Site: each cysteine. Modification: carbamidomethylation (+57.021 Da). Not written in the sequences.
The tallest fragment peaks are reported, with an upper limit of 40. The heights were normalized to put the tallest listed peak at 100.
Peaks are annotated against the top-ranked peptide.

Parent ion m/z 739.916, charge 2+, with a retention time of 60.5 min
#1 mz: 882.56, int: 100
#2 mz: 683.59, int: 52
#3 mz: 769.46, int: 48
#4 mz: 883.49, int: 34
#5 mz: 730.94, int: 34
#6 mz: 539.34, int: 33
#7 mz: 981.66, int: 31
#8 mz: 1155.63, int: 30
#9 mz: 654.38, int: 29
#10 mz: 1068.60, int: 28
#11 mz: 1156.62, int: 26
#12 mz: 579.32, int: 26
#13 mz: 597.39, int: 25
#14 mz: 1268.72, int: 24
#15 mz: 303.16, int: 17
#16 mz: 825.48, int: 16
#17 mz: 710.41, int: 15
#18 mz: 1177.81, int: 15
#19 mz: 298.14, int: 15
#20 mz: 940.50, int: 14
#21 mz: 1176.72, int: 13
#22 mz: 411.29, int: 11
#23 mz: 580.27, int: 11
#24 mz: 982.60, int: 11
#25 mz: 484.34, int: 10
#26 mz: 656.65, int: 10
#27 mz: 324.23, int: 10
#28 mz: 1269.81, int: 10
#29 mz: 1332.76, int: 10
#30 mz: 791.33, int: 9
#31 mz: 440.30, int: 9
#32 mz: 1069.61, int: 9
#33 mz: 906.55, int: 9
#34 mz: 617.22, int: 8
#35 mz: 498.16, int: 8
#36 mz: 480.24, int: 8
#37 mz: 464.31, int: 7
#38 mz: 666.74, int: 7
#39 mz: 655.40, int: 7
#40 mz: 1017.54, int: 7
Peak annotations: 303.16 = y3 +GVK, 440.30 = y4 +H, 539.34 = y5 +V, 654.38 = y6 +D, 769.46 = y7 +D, 882.56 = y8 +I, 981.66 = y9 +V, 1068.60 = y10 +S, 1155.63 = y11 +S, 1268.72 = y12 +L, 683.59 = y13²⁺ +P, 324.23 = b3 +LPL, 411.29 = b4 +S, 597.39 = b6 +SV, 710.41 = b7 +I, 825.48 = b8 +D, 940.50 = b9 +D, 1176.72 = b11 +VH, 1332.76 = b13 +GV, 666.74 = b13²⁺, 480.24 = b5-H2O, 579.32 = b6-H2O, 730.94 = precursor-H2O²⁺, 580.27 = b6-H2O 13C, 655.40 = y6 13C, 883.49 = y8 13C, 982.60 = y9 13C, 1069.61 = y10 13C, 1156.62 = y11 13C, 1269.81 = y12 13C
Best candidate: LPLSSVIDDVHGVK
Probability correct: 99%
Calculated monoisotopic mass: 1477.8140 Da; Bonds covered: 12 of 13; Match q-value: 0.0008; Source protein: L-lactate dehydrogenase (ldh, U1FA75); Position in protein: 258-271; Measured neutral mass: 1477.817 Da; Specificity: one end was not made by the enzyme

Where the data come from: Species sampled: Cutibacterium granulosum DSM 20700. Digestion was done with trypsin. Fragmentation was carried out by CID, with Orbitrap Fusion Lumos as the instrument. Fragments were measured at unit resolution, so match them within 0.5 m/z.